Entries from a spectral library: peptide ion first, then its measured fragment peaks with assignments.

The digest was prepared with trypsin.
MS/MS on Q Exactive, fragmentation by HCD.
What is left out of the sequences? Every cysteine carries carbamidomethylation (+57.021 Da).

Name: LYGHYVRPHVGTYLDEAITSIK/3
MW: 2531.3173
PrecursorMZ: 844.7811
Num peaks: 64
178.061 19
178.134 31
195.088 56 internal GH
201.087 8 internal EA
206.129 15
226.119 20
235.119 19 internal PH
245.077 13 internal DE
249.160 100 a2
260.197 33 y2
277.155 23 b2
284.160 16
297.156 12
301.129 10 internal HY
316.114 16 internal DEA
347.229 45 y3
358.150 38 internal YGH
369.193 9
419.240 8 internal YVR
424.220 14
429.198 10 internal LDEA
443.241 34 a4
448.277 66 y4
471.235 32 b4
505.751 10
548.297 11
561.363 11 y5
562.294 27 b9++
597.831 9
606.305 12
611.829 16 b10++
613.320 9
625.316 11
632.398 14 y6
634.319 20
681.857 10 b12-H2O++
690.862 10 b12++
733.724 10 y19+++
734.057 21 y19+++ iso1
748.374 10
751.877 12
752.731 17 y20+++
758.398 12
761.439 18 y7
772.393 12 b13++
807.085 10 y21+++
813.399 9
828.936 16 b14++
848.414 20
876.465 19 y8
886.450 37 b15++
889.466 11 b7
900.489 8 y16++
950.021 14 y17++
950.523 19 y17++ iso1
950.961 29
951.472 45
986.489 38 b17++
989.552 14 y9
1031.554 30 y18++
1043.030 9 b18++
1123.579 9 b9
1128.592 24 y20++
1310.684 12 y12
Estimated confidence: 0.99

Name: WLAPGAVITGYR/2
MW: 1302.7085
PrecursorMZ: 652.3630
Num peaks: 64
91.984 5
101.071 5
104.053 18
110.072 21
120.081 18
127.087 4 internal PG-CO
129.102 40
130.065 20
130.086 5
132.081 7
136.076 9 imm(Y)
141.102 10 internal AP-CO
143.118 5 internal AV-CO
144.081 7
147.113 7
155.082 14 internal PG
157.097 13
159.092 31 imm(W)
169.097 6 internal AP
169.134 18
170.060 8
171.113 4 internal AV
175.087 4
175.119 25 y1
185.165 3
187.086 8
187.144 4 internal IT-CO
197.129 13 internal IT-H2O
200.143 19
210.128 3
215.139 4 internal IT
226.119 21 internal APG
227.154 9
235.108 33
240.134 5
251.103 4
255.149 40
263.103 23
269.161 4
272.176 100 a2
283.144 6
297.156 4 internal APGA
297.192 11
300.171 54 b2
325.187 14 internal PGAV
354.182 5
371.208 14 b3
395.204 4 y3
438.271 4 internal PGAVI
467.262 26 y9++
488.283 10
496.252 12 y4
502.780 3 y10++
609.335 15 y5
708.404 9 y6
776.408 4
777.411 5
779.444 5 y7
836.462 17 y8
908.450 5
933.516 58 y9
1000.475 5
1004.552 21 y10
1117.633 4 y11
Estimated confidence: 0.99

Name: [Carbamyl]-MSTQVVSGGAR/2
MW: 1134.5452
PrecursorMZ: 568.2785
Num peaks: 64
84.045 24 imm(Q-NH3)
84.081 15
86.097 96
91.984 12
99.056 17
101.071 26 imm(Q)
102.056 7
104.053 96 imm(M)
110.072 8
112.087 8 imm(R-NH3)
116.071 8
119.082 11
120.081 35
129.066 9 internal GA
129.102 20
130.087 8
136.076 12
147.059 67 a1
147.113 9
157.134 59
158.092 11 y1-NH3
161.092 7 internal ST-CO
171.076 14 internal ST-H2O
175.054 100 b1
175.119 41 y1
185.129 16
189.087 12 internal ST
191.085 6
195.077 8
195.088 8
199.181 18
203.103 6
212.103 14 internal TQ-H2O
219.080 10
227.176 9
228.135 8 internal QV
230.114 25 internal TQ
240.098 10
244.075 27 b2-H2O
262.086 18 b2
281.124 18
299.135 13 internal STQ-H2O
317.146 15 internal STQ
327.113 20
343.173 8 y4-NH3
345.123 27 b3-H2O
360.199 34 y4
363.133 7 b3
378.212 18 y8-H2O++
429.238 6
430.206 7 y5-NH3
447.232 65 y5
454.732 7
455.172 11
473.182 8 b4-H2O
491.191 7 b4
531.288 7
546.300 89 y6
645.368 57 y7
679.315 6
694.350 6
773.427 22 y8
874.473 10 y9
961.508 12 y10
Estimated confidence: 0.90